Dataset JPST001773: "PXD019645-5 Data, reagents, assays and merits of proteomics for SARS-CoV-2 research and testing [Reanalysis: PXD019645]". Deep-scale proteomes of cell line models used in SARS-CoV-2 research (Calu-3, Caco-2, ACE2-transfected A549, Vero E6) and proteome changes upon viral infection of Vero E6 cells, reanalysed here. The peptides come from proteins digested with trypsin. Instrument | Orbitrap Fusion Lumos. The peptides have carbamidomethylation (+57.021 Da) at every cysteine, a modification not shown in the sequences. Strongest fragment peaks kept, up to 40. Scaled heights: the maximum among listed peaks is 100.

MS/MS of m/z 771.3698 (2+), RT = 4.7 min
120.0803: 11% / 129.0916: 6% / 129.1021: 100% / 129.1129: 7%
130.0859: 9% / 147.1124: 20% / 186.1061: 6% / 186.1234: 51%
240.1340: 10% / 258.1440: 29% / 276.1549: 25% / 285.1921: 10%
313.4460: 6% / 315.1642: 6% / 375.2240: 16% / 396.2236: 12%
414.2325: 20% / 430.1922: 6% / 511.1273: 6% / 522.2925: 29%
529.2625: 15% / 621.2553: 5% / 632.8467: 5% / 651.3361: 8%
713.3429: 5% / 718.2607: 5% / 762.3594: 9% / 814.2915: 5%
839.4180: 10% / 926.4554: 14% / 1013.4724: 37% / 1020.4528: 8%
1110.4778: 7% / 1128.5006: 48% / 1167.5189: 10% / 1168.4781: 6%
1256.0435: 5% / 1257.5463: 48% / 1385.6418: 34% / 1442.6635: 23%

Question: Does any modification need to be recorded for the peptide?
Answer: Nope.

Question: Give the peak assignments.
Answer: [(120.0803, "immonium F"), (129.1021, "a2"), (130.0859, "y1-NH3"), (147.1124, "y1"), (186.1234, "GK internal"), (258.1440, "y2-H2O"), (276.1549, "y2"), (285.1921, "b3"), (315.1642, "GKE internal"), (375.2240, "y3"), (396.2236, "b4-H2O"), (414.2325, "b4"), (430.1922, "GKED internal"), (522.2925, "y4"), (529.2625, "b5"), (651.3361, "y5"), (762.3594, "p-H2O++"), (839.4180, "y7"), (926.4554, "y8"), (1013.4724, "y9"), (1020.4528, "b10"), (1128.5006, "y10"), (1167.5189, "b11"), (1257.5463, "y11"), (1385.6418, "y12"), (1442.6635, "y13")]

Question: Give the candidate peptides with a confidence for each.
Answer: VGKEDSSSTEFVEK
Estimated confidence: 99%

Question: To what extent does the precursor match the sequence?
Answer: Taking 771.3701 as the calculated m/z, the error equals -0.4 ppm.

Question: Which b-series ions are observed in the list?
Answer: b3, b4, b5, b10 and b11.